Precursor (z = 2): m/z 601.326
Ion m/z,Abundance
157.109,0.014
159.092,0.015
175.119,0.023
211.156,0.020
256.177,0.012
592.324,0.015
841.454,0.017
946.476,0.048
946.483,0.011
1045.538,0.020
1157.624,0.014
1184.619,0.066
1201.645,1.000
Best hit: RVPTVNSSWR
Posterior probability: 90%
Modifications: none; Molecular formula: C52H84N18O15; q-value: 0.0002; Protein match: Acetyltransferase component of pyruvate dehydrogenase complex (SMACR_09047, A0A8S8ZK53); Protein positions: 299-308; Measured neutral mass: 1200.637 Da; Order not fixed by the main ion series: P3-S8
What each peak is: 1201.645: precursor; 946.476: y_8; 175.119: y_1; 1045.538: y_9; 841.454: b_8; 159.092: imm. W; 592.324: precursor-H2O²⁺; 157.109: y_1-H2O; 256.177: b_2

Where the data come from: The sample under study is from Sordaria macrospora. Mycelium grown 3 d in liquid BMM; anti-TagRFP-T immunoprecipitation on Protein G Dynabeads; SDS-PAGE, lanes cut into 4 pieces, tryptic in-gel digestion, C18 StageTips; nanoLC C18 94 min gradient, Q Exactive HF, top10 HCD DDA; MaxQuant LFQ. Experimental condition: material: mycelium; medium: biomalt maize medium (BMM), liquid; time: 3 days growth; extract: anti-TagRFP-T pulldown, in-gel tryptic digest. Proteins were subjected to digestion with trypsin. The mass spectrometer used for acquisition was Q Exactive HF. Processing: isotope clusters collapsed and converted to charge 1; other peaks left as measured.